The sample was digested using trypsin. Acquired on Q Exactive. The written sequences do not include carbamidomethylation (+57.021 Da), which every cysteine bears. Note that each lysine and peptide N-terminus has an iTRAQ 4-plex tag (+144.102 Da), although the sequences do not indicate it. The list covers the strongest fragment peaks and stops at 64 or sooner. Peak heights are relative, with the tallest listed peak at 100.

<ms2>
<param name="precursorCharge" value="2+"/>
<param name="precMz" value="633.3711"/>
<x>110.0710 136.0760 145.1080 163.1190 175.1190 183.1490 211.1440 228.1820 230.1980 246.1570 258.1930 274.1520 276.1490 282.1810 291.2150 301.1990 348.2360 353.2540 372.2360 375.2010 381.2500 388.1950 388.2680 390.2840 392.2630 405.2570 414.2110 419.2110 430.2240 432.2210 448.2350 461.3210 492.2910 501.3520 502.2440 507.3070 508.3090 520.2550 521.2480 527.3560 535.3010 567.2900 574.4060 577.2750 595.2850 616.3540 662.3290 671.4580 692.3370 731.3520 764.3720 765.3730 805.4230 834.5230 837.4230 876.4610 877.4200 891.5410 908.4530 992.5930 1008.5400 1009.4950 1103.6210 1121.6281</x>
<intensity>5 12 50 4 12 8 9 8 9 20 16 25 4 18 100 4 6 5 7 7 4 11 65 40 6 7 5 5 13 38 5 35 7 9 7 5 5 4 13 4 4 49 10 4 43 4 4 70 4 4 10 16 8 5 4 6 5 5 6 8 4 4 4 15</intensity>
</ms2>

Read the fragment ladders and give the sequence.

The neutral mass is 1264.728 Da for the 2+ precursor at m/z 633.3711.

The y-ion series, read from the C-terminus, with a start of 19.018 (water plus a proton):
y1 291.2150: +272.1972 = K(+144.10)
y2 390.2840: +99.0690 = V
y3 461.3210: +71.0370 = A
y4 574.4060: +113.0850 = L/I
y5 671.4580: +97.0520 = P
y6 834.5230: +163.0650 = Y
y7 891.5410: +57.0180 = G
y8 992.5930: +101.0520 = T
Remaining mass between the last y ion and MH+: 273.14 = E with the terminal +144.10

b ions: N-terminus first, starting mass one proton (1.007):
b1 274.1520: +273.1447 = E with the terminal +144.10
b2 375.2010: +101.0490 = T
b3 432.2210: +57.0200 = G
b4 595.2850: +163.0640 = Y
b5 692.3370: +97.0520 = P
b6 805.4230: +113.0860 = L/I
b7 876.4610: +71.0380 = A
From: last b ion; to: whole peptide (MH+ - H2O); difference: 371.26 = a gap consistent with K(+144.10) + V

Assigned peptide ETGYPLAVK, theoretical mass 1264.727 Da. Note that the steps do not separate L from I.

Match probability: 99%
Annotated peaks: 291.2150 = y1, 671.4580 = y5, 145.1080 = whole tag, 567.2900 = a4, 595.2850 = b4, 390.2840 = y2, 432.2210 = b3, 461.3210 = y3, 274.1520 = b1, 246.1570 = a1, 282.1810 = int(PLA), 136.0760 = imm(Y), 574.4060 = y4, 211.1440 = int(PL), 805.4230 = b6, 992.5930 = y8, 183.1490 = int(PL-28), 375.2010 = b2, 876.4610 = b7, 414.2110 = b3-18, 891.5410 = y7, 834.5230 = y6, 692.3370 = b5, 577.2750 = b4-18, 381.2500 = int(PLAV)